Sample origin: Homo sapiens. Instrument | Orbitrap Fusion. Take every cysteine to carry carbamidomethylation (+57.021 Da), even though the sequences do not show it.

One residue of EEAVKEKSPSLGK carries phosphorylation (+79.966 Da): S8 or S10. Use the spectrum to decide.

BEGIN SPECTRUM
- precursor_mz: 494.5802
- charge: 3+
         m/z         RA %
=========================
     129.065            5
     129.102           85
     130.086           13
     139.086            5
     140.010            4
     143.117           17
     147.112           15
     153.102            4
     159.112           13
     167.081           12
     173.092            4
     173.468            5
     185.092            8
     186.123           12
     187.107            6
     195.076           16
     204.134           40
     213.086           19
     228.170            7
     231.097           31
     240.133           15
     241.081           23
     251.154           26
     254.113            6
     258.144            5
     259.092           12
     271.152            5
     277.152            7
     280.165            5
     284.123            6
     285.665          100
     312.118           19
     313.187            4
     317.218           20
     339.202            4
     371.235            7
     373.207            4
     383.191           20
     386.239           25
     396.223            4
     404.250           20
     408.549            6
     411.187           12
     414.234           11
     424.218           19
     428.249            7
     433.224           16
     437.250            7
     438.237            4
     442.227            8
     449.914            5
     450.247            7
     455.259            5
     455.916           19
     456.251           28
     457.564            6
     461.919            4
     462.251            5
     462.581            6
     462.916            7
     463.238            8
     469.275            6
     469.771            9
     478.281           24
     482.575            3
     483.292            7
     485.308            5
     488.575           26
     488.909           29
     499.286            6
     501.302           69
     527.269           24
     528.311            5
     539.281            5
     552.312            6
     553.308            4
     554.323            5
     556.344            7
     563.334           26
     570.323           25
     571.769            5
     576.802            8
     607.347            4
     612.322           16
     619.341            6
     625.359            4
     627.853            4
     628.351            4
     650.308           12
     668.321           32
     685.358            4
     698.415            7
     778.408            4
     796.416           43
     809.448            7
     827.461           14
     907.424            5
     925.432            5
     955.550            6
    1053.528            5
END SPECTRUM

Site: S8. Peptide: EEAVKEKS(ph)PSLGK. Placement on S8 fits y5++ at 251.154, y4 at 404.250 and y5 at 501.302; placement on S10 does not.

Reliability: 0.99
Assignments: y1 = 147.112 | y2 = 204.134 | y3 = 317.218 | y3++ = 159.112 | y4 = 404.250 | y5 = 501.302 | y5++ = 251.154 | y8 = 925.432 | y9 = 1053.528 | y9++ = 527.269 | y10++ = 576.802 | y11++ = 612.322 | y11+++ = 408.549 | b2 = 259.092 | y1-H2O = 129.102 | y1-NH3 = 130.086 | y2-H2O = 186.123 | y2-NH3 = 187.107 | y4-H2O = 386.239 | y5-H2O = 483.292 | y6-H3PO4 = 570.323 | y6-H3PO4++ = 285.665 | y7-H3PO4 = 698.415 | y8-H3PO4 = 827.461 | y8-H2O = 907.424 | y8-H3PO4++ = 414.234 | y9-H3PO4 = 955.550 | y9-H3PO4++ = 478.281 | y11-H3PO4++ = 563.334 | y12-H3PO4++ = 627.853 | b2-H2O = 241.081 | b3-H2O = 312.118 | b4-H2O = 411.187 | b5-H2O = 539.281 | b8-H3PO4++ = 442.227 | a2 = 231.097 | prec-H3PO4+++ = 461.919 | prec-H2O+++ = 488.575 | int PS-H2O = 167.081 | int PS = 185.092 | int VK = 228.170 | int KE-H2O = 240.133 | int KE = 258.144 | int EAVK = 428.249 | int VKEK = 485.308 | prec-H3PO4+++ M+1 = 462.251 | prec-H3PO4+++ M+2 = 462.581 | prec-H3PO4+++ M+3 = 462.916 | prec-H2O+++ M+1 = 488.909 | y12-H3PO4++ M+1 = 628.351